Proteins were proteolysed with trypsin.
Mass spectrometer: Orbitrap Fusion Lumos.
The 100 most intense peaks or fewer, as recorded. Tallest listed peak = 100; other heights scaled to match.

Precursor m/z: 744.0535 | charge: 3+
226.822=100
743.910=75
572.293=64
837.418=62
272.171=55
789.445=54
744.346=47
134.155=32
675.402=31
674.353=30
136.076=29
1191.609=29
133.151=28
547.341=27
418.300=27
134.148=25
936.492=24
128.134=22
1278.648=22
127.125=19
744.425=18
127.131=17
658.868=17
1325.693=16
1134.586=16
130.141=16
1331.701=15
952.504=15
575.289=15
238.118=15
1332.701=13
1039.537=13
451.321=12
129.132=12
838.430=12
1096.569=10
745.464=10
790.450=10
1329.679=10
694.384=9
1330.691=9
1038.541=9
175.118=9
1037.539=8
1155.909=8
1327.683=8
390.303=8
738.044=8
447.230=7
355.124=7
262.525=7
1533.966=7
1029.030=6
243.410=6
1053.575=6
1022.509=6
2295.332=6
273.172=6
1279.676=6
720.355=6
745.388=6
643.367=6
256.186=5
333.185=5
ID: (+304.21)-IEQNYSGPTVYVQNASR
Posterior probability: 99%
PTMs: a TMTpro tag on the N-terminus
Formula: C91[13C]7H153N25[15N]2O32
Precursor error: +1.6 ppm
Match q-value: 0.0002
Fragment matches:
ion	m/z
reporter	127.13
reporter	127.13
reporter	128.13
reporter	129.13
reporter	130.14
reporter	133.15
reporter	134.15
reporter	134.16
immonium Y	136.08
y1	175.12
y3	333.19
a1	390.30
b1	418.30
y4	447.23
b2	547.34
y5	575.29
y6	674.35
b3	675.40
prec-H2O+++	738.04
b4	789.45
b4 M+1	790.45
y7	837.42
y8	936.49
b5	952.50
b6-NH3	1022.51
y9	1037.54
y9 M+1	1038.54
b6	1039.54
b7	1096.57
y10	1134.59
y11	1191.61
y12	1278.65